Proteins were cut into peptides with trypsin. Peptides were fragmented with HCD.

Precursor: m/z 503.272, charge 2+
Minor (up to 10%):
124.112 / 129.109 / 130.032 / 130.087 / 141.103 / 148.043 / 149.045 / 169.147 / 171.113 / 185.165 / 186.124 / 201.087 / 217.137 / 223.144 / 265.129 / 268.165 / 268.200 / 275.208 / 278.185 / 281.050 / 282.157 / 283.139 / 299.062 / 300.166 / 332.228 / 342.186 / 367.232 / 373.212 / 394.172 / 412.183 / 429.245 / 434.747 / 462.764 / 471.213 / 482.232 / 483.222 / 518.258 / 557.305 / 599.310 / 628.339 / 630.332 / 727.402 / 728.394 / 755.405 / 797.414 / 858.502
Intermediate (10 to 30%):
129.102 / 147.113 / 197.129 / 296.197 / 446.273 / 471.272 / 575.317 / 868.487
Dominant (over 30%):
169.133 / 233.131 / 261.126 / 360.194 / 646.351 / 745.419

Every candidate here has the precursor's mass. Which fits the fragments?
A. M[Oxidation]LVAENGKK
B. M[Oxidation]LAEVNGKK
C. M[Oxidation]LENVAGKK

Answer: A, M[Oxidation]LVAENGKK. Matched b and y ions by option: 11 for A, 8 for B and 7 for C.

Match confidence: high
Fragment annotation:
  233.131 a2
  745.419 y7
  646.351 y6
  261.126 b2
  360.194 b3
  471.272 p-CH4SO^2
  129.102 y1-H2O
  296.197 b3-CH4SO
  446.273 y4
  197.129 b2-CH4SO
  575.317 y5
  147.113 y1
  858.502 y8
  728.394 y7-NH3
  300.166 internal NGK
  186.124 internal GK
  332.228 y3
  130.087 y1-NH3
  727.402 y7-H2O
  557.305 y5-H2O
  628.339 y6-H2O
  367.232 b4-CH4SO
  373.212 y7^2
  429.245 y4-NH3
  275.208 y2
  342.186 b3-H2O
  201.087 internal AE
  171.113 internal VA